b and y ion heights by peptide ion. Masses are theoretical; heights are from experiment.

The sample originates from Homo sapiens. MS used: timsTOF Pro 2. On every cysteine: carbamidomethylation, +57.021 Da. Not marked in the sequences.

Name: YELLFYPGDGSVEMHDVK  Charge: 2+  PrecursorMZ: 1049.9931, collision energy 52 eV
MZ:1001.472; intensity:1000; ann:y9
MZ:406.197; intensity:926; ann:b3
MZ:293.113; intensity:890; ann:b2
MZ:498.267; intensity:603; ann:y4
MZ:666.350; intensity:551; ann:b5
MZ:1270.573; intensity:537; ann:y12
MZ:829.413; intensity:500; ann:b6
MZ:1433.637; intensity:456; ann:y13
MZ:1173.521; intensity:441; ann:y11

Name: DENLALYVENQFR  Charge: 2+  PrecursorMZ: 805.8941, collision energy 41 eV
MZ:1068.547; intensity:1000; ann:y8
MZ:955.463; intensity:982; ann:y7
MZ:1139.584; intensity:621; ann:y9
MZ:543.241; intensity:527; ann:b5
MZ:792.400; intensity:503; ann:y6
MZ:1252.668; intensity:485; ann:y10
MZ:564.289; intensity:438; ann:y4
MZ:693.331; intensity:408; ann:y5
MZ:656.325; intensity:373; ann:b6
MZ:472.204; intensity:361; ann:b4
MZ:359.120; intensity:189; ann:b3
MZ:819.388; intensity:148; ann:b7

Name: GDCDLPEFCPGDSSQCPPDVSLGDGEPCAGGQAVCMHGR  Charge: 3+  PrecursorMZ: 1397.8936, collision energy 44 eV
MZ:700.803; intensity:1000; ann:y13^2+
MZ:1184.017; intensity:918; ann:y23^2+
MZ:793.835; intensity:821; ann:y15^2+
MZ:561.197; intensity:798; ann:b5
MZ:1094.392; intensity:769; ann:b9
MZ:787.293; intensity:724; ann:b7
MZ:1015.456; intensity:620; ann:y9
MZ:1400.598; intensity:589; ann:y13
MZ:934.361; intensity:552; ann:b8
MZ:658.250; intensity:403; ann:b6
MZ:830.376; intensity:403; ann:y7
MZ:660.270; intensity:388; ann:y5

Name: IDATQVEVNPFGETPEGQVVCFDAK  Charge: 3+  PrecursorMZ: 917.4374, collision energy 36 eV
MZ:628.330; intensity:1000; ann:b6
MZ:625.298; intensity:817; ann:y11^2+
MZ:856.441; intensity:653; ann:b8
MZ:970.484; intensity:586; ann:b9
MZ:1111.525; intensity:572; ann:y20^2+
MZ:768.854; intensity:551; ann:y14^2+
MZ:675.822; intensity:467; ann:y12^2+
MZ:512.250; intensity:460; ann:y9^2+
MZ:838.413; intensity:449; ann:y7
MZ:480.245; intensity:428; ann:y4
MZ:1067.537; intensity:425; ann:b10
MZ:890.914; intensity:389; ann:y16^2+
MZ:1061.991; intensity:386; ann:y19^2+
MZ:1249.588; intensity:365; ann:y11
MZ:529.262; intensity:354; ann:b5
MZ:640.276; intensity:347; ann:y5
MZ:757.373; intensity:347; ann:b7
MZ:947.936; intensity:326; ann:y17^2+
MZ:1023.493; intensity:319; ann:y9
MZ:1400.669; intensity:316; ann:b13
MZ:966.471; intensity:312; ann:y8
MZ:739.344; intensity:295; ann:y6
MZ:1350.636; intensity:270; ann:y12
MZ:401.203; intensity:263; ann:b4
MZ:333.177; intensity:260; ann:y3
MZ:1501.717; intensity:253; ann:b14
MZ:1536.700; intensity:182; ann:y14
MZ:218.150; intensity:151; ann:y2
MZ:740.343; intensity:140; ann:y13^2+
MZ:1152.535; intensity:35; ann:y10

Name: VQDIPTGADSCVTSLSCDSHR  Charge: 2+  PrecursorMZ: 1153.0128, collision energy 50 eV
MZ:654.346; intensity:1000; ann:b6
MZ:961.416; intensity:790; ann:y8
MZ:456.245; intensity:760; ann:b4
MZ:1062.463; intensity:710; ann:y9
MZ:553.298; intensity:540; ann:b5
MZ:1594.658; intensity:510; ann:y14
MZ:1161.532; intensity:410; ann:y10
MZ:1243.562; intensity:190; ann:b12

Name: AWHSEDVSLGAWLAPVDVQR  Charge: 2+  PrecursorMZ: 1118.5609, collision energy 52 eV
MZ:713.394; intensity:1000; ann:y6
MZ:912.385; intensity:753; ann:b8
MZ:395.183; intensity:687; ann:b3
MZ:726.284; intensity:687; ann:b6
MZ:1339.607; intensity:524; ann:b12
MZ:1411.769; intensity:488; ann:y13
MZ:1154.632; intensity:458; ann:y10
MZ:1211.653; intensity:458; ann:y11
MZ:784.431; intensity:440; ann:y7
MZ:825.353; intensity:416; ann:b7
MZ:897.515; intensity:385; ann:y8
MZ:1324.737; intensity:380; ann:y12
MZ:1523.728; intensity:374; ann:b14
MZ:1083.595; intensity:169; ann:y9

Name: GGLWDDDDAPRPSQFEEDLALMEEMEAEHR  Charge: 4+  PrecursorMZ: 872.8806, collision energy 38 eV
MZ:581.237; intensity:1000; ann:y9^2+
MZ:772.341; intensity:1000; ann:y6
MZ:641.300; intensity:961; ann:y5
MZ:673.297; intensity:942; ann:y11^2+
MZ:901.383; intensity:903; ann:y7
MZ:1030.426; intensity:883; ann:y8
MZ:414.214; intensity:825; ann:b4
MZ:512.258; intensity:708; ann:y4
MZ:1274.550; intensity:689; ann:y10
MZ:945.358; intensity:680; ann:b9
MZ:529.241; intensity:563; ann:b5
MZ:1345.588; intensity:456; ann:y11

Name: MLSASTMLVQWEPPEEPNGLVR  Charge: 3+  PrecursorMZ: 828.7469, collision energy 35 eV
MZ:554.293; intensity:1000; ann:y10^2+
MZ:403.201; intensity:799; ann:b4
MZ:784.431; intensity:640; ann:y7
MZ:835.405; intensity:512; ann:b8
MZ:1010.527; intensity:451; ann:y9
MZ:655.389; intensity:317; ann:y6
MZ:1107.579; intensity:281; ann:y10
MZ:444.293; intensity:262; ann:y4

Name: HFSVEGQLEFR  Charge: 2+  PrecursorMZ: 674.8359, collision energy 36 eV
MZ:471.235; intensity:1000; ann:b4
MZ:785.358; intensity:689; ann:b7
MZ:1211.605; intensity:563; ann:y10
MZ:1064.537; intensity:519; ann:y9
MZ:657.299; intensity:459; ann:b6
MZ:600.278; intensity:444; ann:b5
MZ:749.394; intensity:415; ann:y6
MZ:977.505; intensity:400; ann:y8
MZ:878.437; intensity:363; ann:y7

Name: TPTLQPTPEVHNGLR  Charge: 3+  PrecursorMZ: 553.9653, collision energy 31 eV
MZ:596.326; intensity:1000; ann:y5
MZ:511.773; intensity:967; ann:y9^2+
MZ:298.667; intensity:901; ann:y5^2+
MZ:695.395; intensity:879; ann:y6
MZ:459.267; intensity:736; ann:y4
MZ:413.239; intensity:720; ann:b4
MZ:461.249; intensity:709; ann:y8^2+
MZ:300.155; intensity:643; ann:b3
MZ:1119.591; intensity:599; ann:y10
MZ:541.298; intensity:549; ann:b5
MZ:638.351; intensity:517; ann:b6
MZ:739.398; intensity:390; ann:b7
MZ:824.437; intensity:269; ann:y7
MZ:345.224; intensity:192; ann:y3
MZ:921.490; intensity:99; ann:y8

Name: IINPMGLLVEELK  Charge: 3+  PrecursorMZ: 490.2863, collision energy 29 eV
MZ:341.218; intensity:1000; ann:b3
MZ:852.501; intensity:930; ann:b8
MZ:900.540; intensity:842; ann:y8
MZ:843.519; intensity:719; ann:y7
MZ:730.435; intensity:658; ann:y6
MZ:518.282; intensity:605; ann:y4
MZ:626.333; intensity:605; ann:b6
MZ:617.350; intensity:562; ann:y5
MZ:569.312; intensity:465; ann:b5
MZ:1128.633; intensity:412; ann:y10